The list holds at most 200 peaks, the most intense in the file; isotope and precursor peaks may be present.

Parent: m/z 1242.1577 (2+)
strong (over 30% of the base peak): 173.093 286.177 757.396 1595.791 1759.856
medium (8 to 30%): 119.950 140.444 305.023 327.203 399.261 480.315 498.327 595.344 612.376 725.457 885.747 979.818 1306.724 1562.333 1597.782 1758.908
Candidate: TALLVNIYPEDIAEAIAFFASSK [high, 90%]
Elemental formula: C116H179N25O35; Precursor mass error: +0.5 ppm; From protein: Uncharacterized oxidoreductase YuxG (yuxG, P40747); Residues: 646-668; Species: Bacillus subtilis; Stretches of unproven order: T1-A2, P9-I16, A17-K23
Peak identities: 757.40 (y7), 1595.79 (y15), 173.09 (b2), 286.18 (b3), 399.26 (b4), 498.33 (b5), 612.38 (b6), 725.46 (b7), 480.32 (b5-H2O), 595.34 (b6-NH3), 327.20 (LVN internal)

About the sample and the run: The sample derives from Bacillus subtilis subsp. subtilis str. 168. Conditions of this sample: strain: 168. Digestion was done with trypsin. Mass spectrometer used: Q Exactive.